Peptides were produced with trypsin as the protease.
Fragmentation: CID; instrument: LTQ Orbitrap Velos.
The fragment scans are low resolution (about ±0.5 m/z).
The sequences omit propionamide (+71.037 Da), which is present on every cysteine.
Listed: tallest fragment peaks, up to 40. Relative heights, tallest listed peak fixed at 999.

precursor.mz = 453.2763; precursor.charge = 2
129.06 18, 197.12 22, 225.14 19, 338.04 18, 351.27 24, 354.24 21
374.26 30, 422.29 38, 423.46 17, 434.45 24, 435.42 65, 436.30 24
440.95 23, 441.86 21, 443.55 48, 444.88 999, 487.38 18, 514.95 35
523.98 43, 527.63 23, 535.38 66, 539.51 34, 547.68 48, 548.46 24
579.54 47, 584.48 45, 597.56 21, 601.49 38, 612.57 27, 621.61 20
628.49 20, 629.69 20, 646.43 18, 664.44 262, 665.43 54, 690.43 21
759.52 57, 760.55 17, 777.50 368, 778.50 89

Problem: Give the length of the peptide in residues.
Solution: 8 residues in total.

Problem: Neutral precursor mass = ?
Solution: 904.538 Da, calculated as (m/z − 1.00728) × 2.

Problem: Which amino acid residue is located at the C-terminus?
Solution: K, lysine.

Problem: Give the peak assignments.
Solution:
m/z 351.27: y(3)
m/z 422.29: y(4)
m/z 535.38: y(5)
m/z 664.44: y(6)
m/z 777.50: y(7)
m/z 612.57: b(6)
m/z 646.43: y(6)-H2O
m/z 354.24: b(3)-NH3
m/z 584.48: a(6)
m/z 665.43: y(6) M+1
m/z 778.50: y(7) M+1

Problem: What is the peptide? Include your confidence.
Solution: KLEIAGFK
Conf.: 0.99

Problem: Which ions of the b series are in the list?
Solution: b6.

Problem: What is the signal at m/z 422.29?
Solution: The peak at m/z 422.29 comes from y(4), that is, the last 4 residues (AGFK), charge 1+.

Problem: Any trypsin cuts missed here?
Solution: The count is 1, after K1.